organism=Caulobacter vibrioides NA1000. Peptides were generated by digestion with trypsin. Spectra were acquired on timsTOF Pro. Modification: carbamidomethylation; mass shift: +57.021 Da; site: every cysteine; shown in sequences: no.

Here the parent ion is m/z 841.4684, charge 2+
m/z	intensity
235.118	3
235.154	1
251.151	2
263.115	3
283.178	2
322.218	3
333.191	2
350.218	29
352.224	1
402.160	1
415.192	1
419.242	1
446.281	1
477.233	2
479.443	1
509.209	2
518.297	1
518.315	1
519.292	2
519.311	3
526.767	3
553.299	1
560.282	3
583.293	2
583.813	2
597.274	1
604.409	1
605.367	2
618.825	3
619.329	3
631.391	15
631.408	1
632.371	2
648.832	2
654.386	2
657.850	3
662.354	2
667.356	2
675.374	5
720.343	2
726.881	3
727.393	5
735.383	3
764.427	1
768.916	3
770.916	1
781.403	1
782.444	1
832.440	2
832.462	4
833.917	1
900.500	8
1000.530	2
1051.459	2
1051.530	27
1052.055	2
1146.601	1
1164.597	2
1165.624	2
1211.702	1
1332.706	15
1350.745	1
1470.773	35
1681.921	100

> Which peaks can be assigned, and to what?
y2 = 333.191, y3 = 446.281, y7 = 782.444, y10 = 1051.530, y11 = 1164.597, y13 = 1332.706, y14 2+ = 735.383, b3 = 350.218, b5 = 518.315, b6 = 631.391, b9 = 900.500, b12 = 1165.624, b13 2+ = 618.825, b14 2+ = 675.374, y11-H2O = 1146.601, y13-H2O 2+ = 657.850, y14-NH3 2+ = 726.881, a3 = 322.218, prec-H2O 2+ = 832.462, prec = 1681.921, LHPA internal = 419.242, b13 2+ iso1 = 619.329

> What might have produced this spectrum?
VLHPALPGDAGHAIWK (prob. 0.99)

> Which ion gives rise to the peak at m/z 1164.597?
m/z 1164.597 = y11; the last 11 residues (LPGDAGHAIWK), charge 1+.

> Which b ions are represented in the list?
b3, b5, b6, b9, b12, b13 and b14.